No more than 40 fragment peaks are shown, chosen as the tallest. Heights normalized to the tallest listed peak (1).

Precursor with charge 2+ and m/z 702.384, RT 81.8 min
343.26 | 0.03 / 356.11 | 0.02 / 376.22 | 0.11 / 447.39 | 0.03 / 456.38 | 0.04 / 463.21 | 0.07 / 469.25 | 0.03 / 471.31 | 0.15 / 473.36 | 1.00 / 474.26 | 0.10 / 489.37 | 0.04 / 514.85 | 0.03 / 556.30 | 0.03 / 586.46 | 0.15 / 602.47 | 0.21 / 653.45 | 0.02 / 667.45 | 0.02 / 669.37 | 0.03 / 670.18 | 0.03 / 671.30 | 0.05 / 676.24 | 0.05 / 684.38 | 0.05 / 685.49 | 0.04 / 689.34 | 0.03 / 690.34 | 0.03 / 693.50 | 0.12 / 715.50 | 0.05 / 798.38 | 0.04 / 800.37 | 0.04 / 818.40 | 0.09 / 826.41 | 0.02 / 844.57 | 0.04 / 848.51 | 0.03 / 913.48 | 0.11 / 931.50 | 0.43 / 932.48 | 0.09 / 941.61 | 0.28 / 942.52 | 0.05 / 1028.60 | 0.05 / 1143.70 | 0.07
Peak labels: 376.22 is b3 or y1, 456.38 is y2-NH3, 463.21 is b4, 471.31 is y6^2, 473.36 is y2, 474.26 is y2 iso1, 514.85 is y7^2, 586.46 is y3, 671.30 is b6-H2O, 689.34 is b6, 693.50 is p-H2O^2, 715.50 is y4, 800.37 is b7-H2O, 818.40 is b7, 844.57 is y5, 913.48 is b8-H2O, 931.50 is b8, 932.48 is b8 iso1, 941.61 is y6, 942.52 is y6 iso1, 1143.70 is y8
Peptide call: IFDSPEELPK[TMT6plex]
Certainty: 99%
Next best: none close
Modifications: a TMT 6/10/11-plex tag on K10 | Monoisotopic mass: 1402.7547 Da | Matched intensity: 79% | Protein's organism: Homo sapiens | Observed mass: 1402.753 Da

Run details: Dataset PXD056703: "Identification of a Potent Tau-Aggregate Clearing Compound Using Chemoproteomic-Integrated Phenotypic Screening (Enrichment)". The sample is from Homo sapiens. Enzyme: trypsin. The spectra come from Orbitrap Fusion Lumos, and fragmentation was by CID. Expect fragment mass errors of up to 0.5 m/z.